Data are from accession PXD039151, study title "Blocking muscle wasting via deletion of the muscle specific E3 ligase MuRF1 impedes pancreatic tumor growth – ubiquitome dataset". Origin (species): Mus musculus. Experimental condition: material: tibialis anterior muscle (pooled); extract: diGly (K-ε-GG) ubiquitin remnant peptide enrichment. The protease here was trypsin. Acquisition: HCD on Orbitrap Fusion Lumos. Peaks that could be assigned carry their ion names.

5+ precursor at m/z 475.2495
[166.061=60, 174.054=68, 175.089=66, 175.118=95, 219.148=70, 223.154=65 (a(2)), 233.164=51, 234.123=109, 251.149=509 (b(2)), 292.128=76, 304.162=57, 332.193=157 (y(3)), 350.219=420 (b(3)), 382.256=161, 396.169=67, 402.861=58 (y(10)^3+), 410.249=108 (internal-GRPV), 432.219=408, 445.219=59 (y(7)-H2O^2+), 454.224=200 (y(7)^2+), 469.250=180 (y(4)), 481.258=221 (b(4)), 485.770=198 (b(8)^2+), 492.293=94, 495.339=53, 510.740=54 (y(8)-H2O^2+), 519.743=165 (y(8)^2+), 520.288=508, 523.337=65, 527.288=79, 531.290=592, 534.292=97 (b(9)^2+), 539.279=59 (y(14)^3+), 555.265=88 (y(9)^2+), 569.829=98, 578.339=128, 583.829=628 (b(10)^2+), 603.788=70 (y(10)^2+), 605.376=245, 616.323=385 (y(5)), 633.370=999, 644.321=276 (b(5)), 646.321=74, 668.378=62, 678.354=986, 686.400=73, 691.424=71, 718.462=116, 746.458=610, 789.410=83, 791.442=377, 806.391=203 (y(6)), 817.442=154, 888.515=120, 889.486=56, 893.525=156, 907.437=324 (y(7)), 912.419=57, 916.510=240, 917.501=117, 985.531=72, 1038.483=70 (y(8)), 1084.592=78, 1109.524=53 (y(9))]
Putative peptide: LHVMYIGRPVPAMTW(kyn)FHGQK
Confidence in the match: very likely, 90%
Mods: oxidation to kynurenine on W15
Calculated mass: 2371.2082 Da
Intensity explained: 38%
Bond coverage: 15 of 19
Source protein: Titin (Ttn, A2ASS6)
Neutral mass: 2371.211 Da